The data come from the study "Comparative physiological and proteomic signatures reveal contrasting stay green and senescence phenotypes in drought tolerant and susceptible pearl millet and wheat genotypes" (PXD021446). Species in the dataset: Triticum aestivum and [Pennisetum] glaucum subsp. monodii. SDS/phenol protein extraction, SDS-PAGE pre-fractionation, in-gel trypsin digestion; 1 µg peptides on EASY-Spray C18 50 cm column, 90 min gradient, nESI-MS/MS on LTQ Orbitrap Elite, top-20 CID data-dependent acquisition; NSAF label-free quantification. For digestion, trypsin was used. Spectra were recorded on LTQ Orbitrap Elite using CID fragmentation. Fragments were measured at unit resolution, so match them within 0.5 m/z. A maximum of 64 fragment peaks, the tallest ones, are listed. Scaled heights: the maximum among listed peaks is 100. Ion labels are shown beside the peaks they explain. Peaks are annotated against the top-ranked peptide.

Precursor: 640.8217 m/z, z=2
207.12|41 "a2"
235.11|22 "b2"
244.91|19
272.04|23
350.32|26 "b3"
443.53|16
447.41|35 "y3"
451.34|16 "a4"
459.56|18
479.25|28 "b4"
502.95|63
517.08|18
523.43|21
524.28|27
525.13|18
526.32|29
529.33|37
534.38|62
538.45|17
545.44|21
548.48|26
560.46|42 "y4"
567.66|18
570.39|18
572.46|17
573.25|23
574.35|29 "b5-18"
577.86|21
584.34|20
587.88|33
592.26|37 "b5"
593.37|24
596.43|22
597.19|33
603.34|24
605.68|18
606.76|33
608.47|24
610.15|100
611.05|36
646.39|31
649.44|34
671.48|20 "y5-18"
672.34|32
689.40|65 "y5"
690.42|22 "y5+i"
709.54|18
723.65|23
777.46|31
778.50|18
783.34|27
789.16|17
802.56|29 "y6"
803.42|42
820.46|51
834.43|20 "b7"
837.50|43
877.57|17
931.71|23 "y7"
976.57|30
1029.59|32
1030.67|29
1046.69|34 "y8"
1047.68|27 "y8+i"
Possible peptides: {"SFDEIELEK[Carbamyl]K": "85%", "SFDEIELEKK[Carbamyl]": "5%"}
The peaks do not settle the modification site.
Modifications: carbamylation on K9; Chemical formula: C56H89N13O21; Calculated mass: 1279.6296 Da; Precursor error: -0.6 ppm; Neutral mass: 1279.629 Da; Order taken from the database: S1-F2, E8-K10